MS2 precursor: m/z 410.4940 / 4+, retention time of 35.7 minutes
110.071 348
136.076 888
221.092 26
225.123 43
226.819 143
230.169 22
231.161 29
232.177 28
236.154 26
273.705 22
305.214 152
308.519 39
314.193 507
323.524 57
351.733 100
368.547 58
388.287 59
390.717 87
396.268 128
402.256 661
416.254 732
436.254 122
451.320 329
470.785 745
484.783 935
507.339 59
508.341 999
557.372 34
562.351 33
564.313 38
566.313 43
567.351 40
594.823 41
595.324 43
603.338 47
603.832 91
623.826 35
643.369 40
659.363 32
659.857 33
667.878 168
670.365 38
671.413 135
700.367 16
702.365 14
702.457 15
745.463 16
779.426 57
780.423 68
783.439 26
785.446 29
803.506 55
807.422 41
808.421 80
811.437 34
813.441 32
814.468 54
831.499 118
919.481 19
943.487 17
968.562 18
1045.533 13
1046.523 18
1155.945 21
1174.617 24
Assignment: [+304.2071]-RLQEHYGK[+304.2071] (confidence 0.99)
Precursor mass error: -1.8 ppm | Explained intensity: 56% | Bond coverage: 6 of 7 | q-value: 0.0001 | Protein match: Putative lipoprotein (Bd0296, Q6MR05) | Measured neutral mass: 1637.947 Da | Residues whose order the peaks leave open: L2-Q3
Fragment annotation:
* 508.341 = y2
* 484.783 = b5 2+
* 136.076 = Y immonium
* 416.254 = b4 2+
* 110.071 = H immonium
* 451.320 = y1
* 305.214 = cleaved tag
* 831.499 = b4
* 351.733 = b3 2+
* 323.524 = b5 3+
* 803.506 = a4
* 814.468 = b4-NH3
* 595.324 = b7 2+ isotope
* 566.313 = b6 2+
* 594.823 = b7 2+
* 557.372 = b2-NH3
* 231.161 = b1 2+
* 221.092 = int YG
* 968.562 = b5
* 702.457 = b3

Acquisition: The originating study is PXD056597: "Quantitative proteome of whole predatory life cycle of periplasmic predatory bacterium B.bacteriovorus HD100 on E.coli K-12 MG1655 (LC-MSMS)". Sample species: Bdellovibrio bacteriovorus HD100. Experimental condition: strain: HD100 and K-12 MG1655; material: cell pellet; genotype: wild type; medium: Ca/HEPES buffer. Peptides were produced with trypsin as the protease. Instrument: Orbitrap Fusion Lumos.